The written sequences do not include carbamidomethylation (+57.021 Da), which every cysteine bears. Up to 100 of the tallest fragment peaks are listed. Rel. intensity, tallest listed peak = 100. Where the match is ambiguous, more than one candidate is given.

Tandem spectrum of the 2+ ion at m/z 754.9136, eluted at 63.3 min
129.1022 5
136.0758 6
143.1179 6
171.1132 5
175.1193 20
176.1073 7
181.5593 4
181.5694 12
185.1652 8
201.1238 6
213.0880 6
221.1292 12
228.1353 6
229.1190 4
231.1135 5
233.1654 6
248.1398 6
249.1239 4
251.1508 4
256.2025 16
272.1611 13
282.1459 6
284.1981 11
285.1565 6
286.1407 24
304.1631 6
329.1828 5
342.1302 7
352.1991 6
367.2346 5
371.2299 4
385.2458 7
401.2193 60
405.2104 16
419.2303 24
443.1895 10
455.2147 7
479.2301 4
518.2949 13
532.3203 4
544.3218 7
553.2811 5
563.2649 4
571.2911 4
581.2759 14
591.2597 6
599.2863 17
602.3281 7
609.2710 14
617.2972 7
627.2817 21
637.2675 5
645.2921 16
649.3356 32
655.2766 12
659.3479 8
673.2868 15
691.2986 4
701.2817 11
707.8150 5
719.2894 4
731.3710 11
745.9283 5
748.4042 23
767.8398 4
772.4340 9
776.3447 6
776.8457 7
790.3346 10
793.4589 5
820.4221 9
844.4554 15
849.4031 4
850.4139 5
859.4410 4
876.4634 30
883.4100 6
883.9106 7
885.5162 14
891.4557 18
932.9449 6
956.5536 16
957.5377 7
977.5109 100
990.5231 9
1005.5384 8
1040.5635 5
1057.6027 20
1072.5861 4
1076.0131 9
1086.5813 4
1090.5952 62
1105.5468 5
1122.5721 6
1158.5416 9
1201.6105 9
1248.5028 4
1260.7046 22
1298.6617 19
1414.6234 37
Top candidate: FTK[+42.0106]LTQVMITER, 99%
Elemental formula: C67H113N17O20S | Share of listed intensity explained: 45% | Backbone bonds with an ion: 10 of 11 | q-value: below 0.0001 | Measured neutral mass: 1507.813 Da | Order not shown by the fragments: F1-T2
Fragment annotation:
imm. K(ac) 143.1179
y1 175.1193
a2 221.1292
int. QV 228.1353
b2-18 231.1135
b2 249.1239
int. K[+42.0106]L-28 256.2025
int. TK[+42.0106] 272.1611
int. K[+42.0106]L 284.1981
y2 304.1631
int. TQV 329.1828
int. TK[+42.0106]L-18 367.2346
int. TK[+42.0106]L 385.2458
b3-18 401.2193
y3 405.2104
b3 419.2303
y4 518.2949
y5 649.3356
b11-17^2+ 659.3479
y6-17 731.3710
y6 748.4042
y7-17 859.4410
y7 876.4634
y8 977.5109
y9-18 1072.5861
y9 1090.5952
y10 1260.7046

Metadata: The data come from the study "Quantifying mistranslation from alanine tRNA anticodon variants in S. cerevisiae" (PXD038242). The biological source of the sample is Saccharomyces cerevisiae. The sample: material: cells; medium: medium lacking leucine and uracil. Protein cleavage by trypsin. MS/MS on Orbitrap Eclipse, fragmentation by HCD.